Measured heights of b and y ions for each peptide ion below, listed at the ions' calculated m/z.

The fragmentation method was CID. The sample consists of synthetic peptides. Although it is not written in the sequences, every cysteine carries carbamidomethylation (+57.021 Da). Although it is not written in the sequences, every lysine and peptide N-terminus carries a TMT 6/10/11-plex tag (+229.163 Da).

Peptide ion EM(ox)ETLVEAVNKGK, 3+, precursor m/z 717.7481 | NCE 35
359.21 : 31.2 "b1"
376.28 : 43.8 "y1"
395.78 : 18.8 "y3(2+)"
433.30 : 41.7 "y2"
452.80 : 29.2 "y4(2+)"
502.34 : 22.9 "y5(2+)"
506.25 : 8.3 "b2"
537.86 : 100.0 "y6(2+)"
602.38 : 33.3 "y7(2+)"
635.29 : 12.5 "b3"
651.91 : 29.2 "y8(2+)"
736.34 : 8.3 "b4"
758.98 : 31.2 "y10(2+)"
790.56 : 18.8 "y3"
823.50 : 31.2 "y11(2+)"
849.42 : 20.8 "b5"
859.97 : 33.3 "b11(2+)"
888.48 : 18.8 "b12(2+)"
897.02 : 22.9 "y12(2+)"
904.60 : 39.6 "y4"
948.49 : 14.6 "b6"
1003.67 : 12.5 "y5"
1074.70 : 6.2 "y6"
1077.53 : 33.3 "b7"
1148.57 : 8.3 "b8"
1203.75 : 10.4 "y7"
1247.64 : 4.2 "b9"
1361.68 : 4.2 "b10"

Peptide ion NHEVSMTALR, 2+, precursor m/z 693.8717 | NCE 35
288.20 : 4.3 "y2"
344.21 : 55.1 "b1"
359.24 : 8.7 "y3"
398.71 : 26.1 "b5(2+)"
453.74 : 27.5 "y8(2+)"
460.29 : 11.6 "y4"
464.23 : 10.1 "b6(2+)"
481.27 : 46.4 "b2"
514.76 : 15.9 "b7(2+)"
522.27 : 13.0 "y9(2+)"
550.27 : 13.0 "b8(2+)"
591.33 : 15.9 "y5"
606.82 : 17.4 "b9(2+)"
610.31 : 79.7 "b3"
678.36 : 56.5 "y6"
709.38 : 39.1 "b4"
777.43 : 100.0 "y7"
796.42 : 17.4 "b5"
906.47 : 68.1 "y8"
927.46 : 18.8 "b6"
1028.50 : 13.0 "b7"
1043.53 : 78.3 "y9"
1099.54 : 26.1 "b8"
1212.62 : 50.7 "b9"

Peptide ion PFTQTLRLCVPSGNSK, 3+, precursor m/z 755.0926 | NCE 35
376.28 : 31.1 "y1"
409.73 : 11.1 "y6(2+)"
459.27 : 8.9 "y7(2+)"
463.31 : 11.1 "y2"
474.29 : 8.9 "b2"
537.32 : 13.3 "b7(2+)"
575.34 : 8.9 "b3"
577.35 : 8.9 "y3"
593.86 : 11.1 "b8(2+)"
595.82 : 6.7 "y9(2+)"
634.37 : 17.8 "y4"
673.87 : 40.0 "y10(2+)"
703.40 : 24.4 "b4"
721.40 : 31.1 "y5"
723.41 : 77.8 "b10(2+)"
730.42 : 51.1 "y11(2+)"
771.94 : 8.9 "b11(2+)"
780.94 : 13.3 "y12(2+)"
804.45 : 13.3 "b5"
815.45 : 8.9 "b12(2+)"
818.46 : 100.0 "y6"
843.96 : 13.3 "b13(2+)"
844.97 : 15.6 "y13(2+)"
895.49 : 24.4 "y14(2+)"
900.99 : 11.1 "b14(2+)"
917.53 : 22.2 "y7"
944.50 : 17.8 "b15(2+)"
969.03 : 11.1 "y15(2+)"
1077.56 : 6.7 "y8"
1190.64 : 8.9 "y9"
1445.81 : 8.9 "b10"

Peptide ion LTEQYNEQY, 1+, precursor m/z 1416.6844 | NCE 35
444.30 : 5.0 "b2"
573.34 : 20.0 "b3"
701.40 : 37.0 "b4"
864.47 : 34.0 "b5"
978.51 : 43.0 "b6"
1074.44 : 1.0 "y8"
1107.55 : 87.0 "b7"
1235.61 : 100.0 "b8"

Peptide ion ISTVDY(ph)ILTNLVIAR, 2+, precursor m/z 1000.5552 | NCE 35
343.25 : 30.0 "b1"
359.24 : 11.0 "y3"
430.29 : 16.0 "b2"
458.31 : 11.0 "y4"
531.33 : 22.0 "b3"
571.39 : 12.0 "y5"
628.34 : 2.0 "y10(2+)"
630.40 : 20.0 "b4"
685.44 : 23.0 "y6"
745.43 : 100.0 "b5"
786.48 : 31.0 "y7"
899.57 : 27.0 "y8"
988.46 : 7.0 "b6"
1012.65 : 13.0 "y9"
1101.54 : 27.0 "b7"
1214.63 : 23.0 "b8"
1255.68 : 86.0 "y10"
1315.67 : 3.0 "b9"
1370.71 : 39.0 "y11"
1429.72 : 8.0 "b10"
1469.78 : 22.0 "y12"
1542.80 : 13.0 "b11"
1570.82 : 17.0 "y13"
1641.87 : 15.0 "b12"
1657.86 : 38.0 "y14"
1754.95 : 6.0 "b13"
1825.99 : 7.0 "b14"

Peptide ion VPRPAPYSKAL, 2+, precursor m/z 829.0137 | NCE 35
329.24 : 32.0 "b1"
454.28 : 1.0 "y6(2+)"
538.32 : 3.0 "y8(2+)"
560.40 : 5.0 "y3"
582.39 : 19.0 "b3"
616.37 : 1.0 "y9(2+)"
647.43 : 12.0 "y4"
664.90 : 52.0 "y10(2+)"
679.45 : 2.0 "b4"
727.95 : 65.0 "b9(2+)"
750.48 : 49.0 "b5"
763.47 : 100.0 "b10(2+)"
810.49 : 10.0 "y5"
907.55 : 23.0 "y6"
978.58 : 4.0 "y7"
1010.60 : 6.0 "b7"
1075.63 : 57.0 "y8"
1097.63 : 4.0 "b8"
1328.79 : 41.0 "y10"

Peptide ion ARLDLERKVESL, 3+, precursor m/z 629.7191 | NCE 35
343.21 : 9.0 "b4(2+)"
457.31 : 2.0 "b2"
464.28 : 1.0 "b6(2+)"
480.81 : 22.0 "y6(2+)"
542.33 : 4.0 "b7(2+)"
545.33 : 14.0 "y7(2+)"
570.39 : 2.0 "b3"
601.87 : 100.0 "y8(2+)"
659.38 : 3.0 "y9(2+)"
685.42 : 41.0 "b4"
715.92 : 2.0 "y10(2+)"
804.50 : 4.0 "y5"
835.01 : 1.0 "b10(2+)"
927.55 : 5.0 "b6"
1202.73 : 2.0 "y8"

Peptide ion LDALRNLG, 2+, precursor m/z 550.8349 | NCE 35
189.12 : 1.0 "y2"
230.14 : 15.0 "y4(2+)"
343.25 : 10.0 "b1"
379.71 : 2.0 "y7(2+)"
399.76 : 43.0 "b5(2+)"
456.78 : 28.0 "b6(2+)"
458.28 : 95.0 "b2"
459.27 : 25.0 "y4"
513.32 : 17.0 "b7(2+)"
529.32 : 21.0 "b3"
572.35 : 3.0 "y5"
642.40 : 23.0 "b4"
643.39 : 100.0 "y6"
758.42 : 19.0 "y7"
798.50 : 2.0 "b5"

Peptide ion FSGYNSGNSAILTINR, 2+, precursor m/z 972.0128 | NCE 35
289.16 : 5.0 "y2"
377.24 : 50.0 "b1"
402.25 : 12.5 "y3"
444.27 : 2.5 "y8(2+)"
464.27 : 32.5 "b2"
503.29 : 50.0 "y4"
521.29 : 42.5 "b3"
616.38 : 67.5 "y5"
684.36 : 60.0 "b4"
729.46 : 35.0 "y6"
740.38 : 2.5 "y14(2+)"
783.90 : 2.5 "y15(2+)"
798.40 : 80.0 "b5"
800.50 : 32.5 "y7"
885.43 : 45.0 "b6"
887.53 : 35.0 "y8"
942.45 : 27.5 "b7"
1001.57 : 22.5 "y9"
1056.49 : 42.5 "b8"
1058.60 : 57.5 "y10"
1143.53 : 35.0 "b9"
1145.63 : 67.5 "y11"
1214.56 : 87.5 "b10"
1259.67 : 82.5 "y12"
1327.65 : 92.5 "b11"
1422.73 : 25.0 "y13"
1440.73 : 60.0 "b12"
1479.76 : 57.5 "y14"
1541.78 : 20.0 "b13"
1566.79 : 100.0 "y15"
1654.86 : 10.0 "b14"
1768.91 : 32.5 "b15"

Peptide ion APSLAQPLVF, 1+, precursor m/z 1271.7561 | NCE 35
475.29 : 2.0 "y4"
485.29 : 6.0 "b3"
598.38 : 20.0 "b4"
603.35 : 1.0 "y5"
669.41 : 37.0 "b5"
797.47 : 100.0 "b6"
894.52 : 5.0 "b7"
971.56 : 25.0 "y9"
1007.61 : 52.0 "b8"
1106.68 : 85.0 "b9"

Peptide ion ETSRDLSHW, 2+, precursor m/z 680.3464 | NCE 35
342.16 : 13.0 "y2"
352.20 : 2.0 "b4(2+)"
359.21 : 11.0 "b1"
409.71 : 15.0 "b5(2+)"
429.19 : 5.0 "y3"
460.26 : 5.0 "b2"
466.26 : 5.0 "b6(2+)"
501.24 : 4.0 "y8(2+)"
509.77 : 17.0 "b7(2+)"
542.27 : 25.0 "y4"
547.29 : 15.0 "b3"
578.30 : 100.0 "b8(2+)"
657.30 : 30.0 "y5"
703.39 : 7.0 "b4"
813.40 : 2.0 "y6"
818.42 : 39.0 "b5"
900.43 : 5.0 "y7"
931.50 : 6.0 "b6"
1001.48 : 28.0 "y8"
1018.54 : 12.0 "b7"
1155.60 : 4.0 "b8"

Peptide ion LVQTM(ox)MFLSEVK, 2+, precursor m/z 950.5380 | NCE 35
343.25 : 40.2 "b1"
376.28 : 100.0 "y1"
442.32 : 63.2 "b2"
475.34 : 66.7 "y2"
476.29 : 8.0 "y6(2+)"
541.81 : 1.1 "y7(2+)"
570.38 : 52.9 "b3"
604.39 : 27.6 "y3"
615.33 : 2.3 "y8(2+)"
665.85 : 5.7 "y9(2+)"
671.43 : 35.6 "b4"
691.42 : 78.2 "y4"
729.88 : 5.7 "y10(2+)"
779.41 : 10.3 "y11(2+)"
804.50 : 49.4 "y5"
818.46 : 36.8 "b5"
951.57 : 2.3 "y6"
1082.61 : 31.0 "y7"
1096.57 : 27.6 "b7"
1209.66 : 28.7 "b8"
1229.65 : 16.1 "y8"
1296.69 : 19.5 "b9"
1330.69 : 26.4 "y9"
1425.73 : 32.2 "b10"
1458.75 : 32.2 "y10"
1524.80 : 50.6 "b11"
1557.82 : 46.0 "y11"